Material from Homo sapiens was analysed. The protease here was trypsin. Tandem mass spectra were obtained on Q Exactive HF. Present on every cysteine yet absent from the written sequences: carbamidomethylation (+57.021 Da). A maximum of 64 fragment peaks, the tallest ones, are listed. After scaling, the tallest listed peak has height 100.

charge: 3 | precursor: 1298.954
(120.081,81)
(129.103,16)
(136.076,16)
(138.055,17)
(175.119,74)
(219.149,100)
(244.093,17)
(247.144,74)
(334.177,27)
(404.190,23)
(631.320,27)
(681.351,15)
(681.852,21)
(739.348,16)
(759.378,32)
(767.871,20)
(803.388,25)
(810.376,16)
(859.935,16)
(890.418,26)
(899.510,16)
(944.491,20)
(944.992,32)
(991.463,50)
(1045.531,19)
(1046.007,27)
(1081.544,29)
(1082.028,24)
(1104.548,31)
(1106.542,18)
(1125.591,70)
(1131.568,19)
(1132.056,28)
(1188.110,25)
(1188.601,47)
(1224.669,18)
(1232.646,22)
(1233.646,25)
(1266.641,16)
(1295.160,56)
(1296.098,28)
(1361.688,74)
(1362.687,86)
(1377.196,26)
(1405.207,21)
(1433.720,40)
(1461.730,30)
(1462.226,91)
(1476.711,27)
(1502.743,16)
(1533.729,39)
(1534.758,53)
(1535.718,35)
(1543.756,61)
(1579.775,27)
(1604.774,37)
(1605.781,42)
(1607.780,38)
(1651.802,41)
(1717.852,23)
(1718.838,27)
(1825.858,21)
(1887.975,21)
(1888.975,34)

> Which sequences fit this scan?
1. FVSSSSSGAYGGGYGGVLTASDGLLAGN[+0.9840]EKLTMQNLNDR - 0.98

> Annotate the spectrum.
ion	m/z
imm F	120.08
imm Y	136.08
y1	175.12
a2	219.15
int(AGN[+0.9840])	244.09
b2	247.14
b3	334.18
y3	404.19
y5	631.32
y11²⁺	681.35
y11²⁺ iso1	681.85
y6	759.38
b9	810.38
y7	890.42
y17²⁺	944.49
y17²⁺ iso1	944.99
y8	991.46
y19²⁺	1045.53
y9	1104.55
y21²⁺	1131.57
y22²⁺	1188.11
y10	1232.65
y10 iso1	1233.65
y11	1361.69
y11 iso1	1362.69
y29²⁺	1461.73
y29²⁺ iso1	1462.23
y12	1476.71
y13	1533.73
y30-NH3²⁺	1534.76
y14	1604.77
y14 iso1	1605.78
y15	1717.85
y17	1887.98
y17 iso1	1888.98

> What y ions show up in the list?
y1, y3, y5, y6, y7, y8, y9, y10, y11, y12, y13, y14, y15, y17, y19, y21, y22 and y29.

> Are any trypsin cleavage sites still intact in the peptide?
1 (after K30).

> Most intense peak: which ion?
Identity of m/z 219.149: a2 - the first 2 residues (FV), charge 1+, minus CO.